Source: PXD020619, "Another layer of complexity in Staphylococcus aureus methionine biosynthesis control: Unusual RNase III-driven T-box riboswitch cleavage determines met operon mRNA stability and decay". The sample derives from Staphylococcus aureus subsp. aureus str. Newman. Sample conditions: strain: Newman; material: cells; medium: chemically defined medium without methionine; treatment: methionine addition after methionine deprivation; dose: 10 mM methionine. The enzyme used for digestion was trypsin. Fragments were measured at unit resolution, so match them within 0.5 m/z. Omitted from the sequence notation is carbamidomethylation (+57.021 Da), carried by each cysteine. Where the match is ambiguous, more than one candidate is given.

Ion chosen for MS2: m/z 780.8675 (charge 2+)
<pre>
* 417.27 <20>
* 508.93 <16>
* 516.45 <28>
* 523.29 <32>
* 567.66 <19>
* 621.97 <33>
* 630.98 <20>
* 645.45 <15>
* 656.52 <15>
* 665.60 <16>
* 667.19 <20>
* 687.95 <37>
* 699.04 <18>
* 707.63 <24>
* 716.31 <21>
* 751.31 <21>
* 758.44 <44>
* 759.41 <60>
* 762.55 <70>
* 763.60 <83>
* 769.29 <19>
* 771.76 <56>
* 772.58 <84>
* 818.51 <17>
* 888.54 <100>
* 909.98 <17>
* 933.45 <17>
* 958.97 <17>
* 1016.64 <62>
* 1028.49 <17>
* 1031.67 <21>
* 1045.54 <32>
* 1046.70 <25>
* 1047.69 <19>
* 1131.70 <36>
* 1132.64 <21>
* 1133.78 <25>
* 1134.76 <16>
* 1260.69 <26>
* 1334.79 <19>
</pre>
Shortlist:
1. WNEDKENEVIER (prob. 0.99)
Modifications: none
Molecular formula: C66H101N19O25
Protein: Pyruvate dehydrogenase E1 component subunit alpha (pdhA, P60089)
Organism: Staphylococcus aureus
Observed mass: 1559.720 Da
Peptide ends: one end was not made by the enzyme
Interpreted peaks:
417.27 → y(3)+
508.93 → y(8)++
516.45 → y(4)+
523.29 → b(8)++
630.98 → y(10)++
645.45 → y(5)+
687.95 → y(11)++
759.41 → y(6)+
771.76 → p-H2O++
888.54 → y(7)+
1016.64 → y(8)+
1028.49 → b(8)-NH3+
1045.54 → b(8)+
1046.70 → b(8)+ iso1
1131.70 → y(9)+
1132.64 → y(9)+ iso1
1260.69 → y(10)+